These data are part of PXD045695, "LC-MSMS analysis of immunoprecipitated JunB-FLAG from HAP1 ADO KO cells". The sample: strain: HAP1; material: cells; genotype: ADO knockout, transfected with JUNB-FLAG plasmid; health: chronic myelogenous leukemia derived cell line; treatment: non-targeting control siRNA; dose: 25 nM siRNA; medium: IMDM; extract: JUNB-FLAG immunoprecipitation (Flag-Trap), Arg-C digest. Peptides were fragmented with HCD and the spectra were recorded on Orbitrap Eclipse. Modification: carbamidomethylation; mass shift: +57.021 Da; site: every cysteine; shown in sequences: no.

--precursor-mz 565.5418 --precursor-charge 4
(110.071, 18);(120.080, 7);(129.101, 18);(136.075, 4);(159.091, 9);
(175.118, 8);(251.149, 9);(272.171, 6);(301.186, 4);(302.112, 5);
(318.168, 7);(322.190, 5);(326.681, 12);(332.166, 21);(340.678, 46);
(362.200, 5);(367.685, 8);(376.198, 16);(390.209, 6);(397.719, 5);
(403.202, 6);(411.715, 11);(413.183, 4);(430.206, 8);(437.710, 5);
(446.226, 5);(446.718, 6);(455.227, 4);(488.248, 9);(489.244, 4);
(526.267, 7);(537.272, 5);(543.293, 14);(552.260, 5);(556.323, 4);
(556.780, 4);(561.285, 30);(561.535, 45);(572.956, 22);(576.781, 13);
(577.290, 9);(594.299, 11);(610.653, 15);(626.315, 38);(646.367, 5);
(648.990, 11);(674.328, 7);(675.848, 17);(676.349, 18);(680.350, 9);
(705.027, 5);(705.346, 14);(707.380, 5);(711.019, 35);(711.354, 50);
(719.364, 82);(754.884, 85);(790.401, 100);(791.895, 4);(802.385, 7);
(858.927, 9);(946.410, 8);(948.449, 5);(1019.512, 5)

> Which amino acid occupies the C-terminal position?
R, arginine.

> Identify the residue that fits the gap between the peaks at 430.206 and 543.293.
They sit 113.087 apart, and that matches leucine or isoleucine (L/I) (residue mass 113.084).

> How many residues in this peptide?
The peptide is 20 residues long.

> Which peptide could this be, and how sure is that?
KWDLHAASVVCRELGFGSAR [99%]

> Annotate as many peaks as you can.
imm(H) (110.071), imm(F) (120.080), imm(W) (159.091), y1 (175.118), int(LH) (251.149), int(WD) (302.112), b5-NH3 2+ (332.166), b5 2+ (340.678), b6-NH3 2+ (367.685), b6 2+ (376.198), y4 (390.209), b7-NH3 2+ (403.202), b7 2+ (411.715), b3-NH3 (413.183), b3 (430.206), b8-H2O 2+ (446.226), b8-NH3 2+ (446.718), b8 2+ (455.227), y9-NH3 2+ (488.248), b4-NH3 (526.267), y5 (537.272), b4 (543.293), precursor-NH3 4+ (561.285), precursor-NH3 4+ M+1 (561.535), y16 3+ (572.956), y10 2+ (576.781), y6 (594.299), y17 3+ (610.653), y11 2+ (626.315), y18 3+ (648.990), y12 2+ (675.848), y12 2+ M+1 (676.349), b5 (680.350), y7 (707.380), y19 3+ (711.019), y19 3+ M+1 (711.354), y13 2+ (719.364), y14 2+ (754.884), y15 2+ (790.401), y16 2+ (858.927)